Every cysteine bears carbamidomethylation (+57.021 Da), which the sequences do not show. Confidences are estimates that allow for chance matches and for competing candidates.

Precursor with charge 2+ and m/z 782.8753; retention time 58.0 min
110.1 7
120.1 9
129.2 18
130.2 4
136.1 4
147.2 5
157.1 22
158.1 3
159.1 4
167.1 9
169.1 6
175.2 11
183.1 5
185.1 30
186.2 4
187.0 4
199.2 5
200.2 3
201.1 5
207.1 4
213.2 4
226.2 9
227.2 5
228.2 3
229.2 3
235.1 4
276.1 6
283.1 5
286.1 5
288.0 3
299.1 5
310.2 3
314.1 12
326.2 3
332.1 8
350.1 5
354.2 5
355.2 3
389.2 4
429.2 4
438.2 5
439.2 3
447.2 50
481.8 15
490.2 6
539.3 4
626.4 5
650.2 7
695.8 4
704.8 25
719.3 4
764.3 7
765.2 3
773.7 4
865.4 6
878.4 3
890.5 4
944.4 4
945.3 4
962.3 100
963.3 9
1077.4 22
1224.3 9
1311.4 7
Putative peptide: GVPSFDPTNCTITR [0.99]
Modified residues: only the fixed ones
Calculated monoisotopic mass: 1563.7351 Da
Bond coverage: 11 of 13
From protein: Virion structural protein (SPN3US_0142, G5DEN5)
Protein's organism: Salmonella phage
Measured neutral mass: 1563.736 Da
Order not fixed by the main ion series: G1-V2, P3-S4
Fragment matches:
y1 +R 175.2
y2 +T 276.1
y3 +I 389.2
y4 +T 490.2
y5 +C 650.2
y6 +N 764.3
y7 +T 865.4
y8 +P 962.3
y8^2+ 481.8
y9 +D 1077.4
y9^2+ 539.3
y10 +F 1224.3
y12^2+ +PS 704.8
b2 +GV 157.1
y8-H2O 944.4
y8-NH3 945.3
a2 129.2
a3 226.2
imm(F) 120.1
y6 isotope 765.2
y8 isotope 963.3

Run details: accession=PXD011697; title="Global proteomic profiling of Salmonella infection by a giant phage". The analysed material came from Salmonella phage SPN3US. Sample details: material: cells; medium: M9CA medium with glucose. Proteins were digested with trypsin. MS used: Orbitrap Fusion Lumos. Fragments were measured at unit resolution, so match them within 0.5 m/z.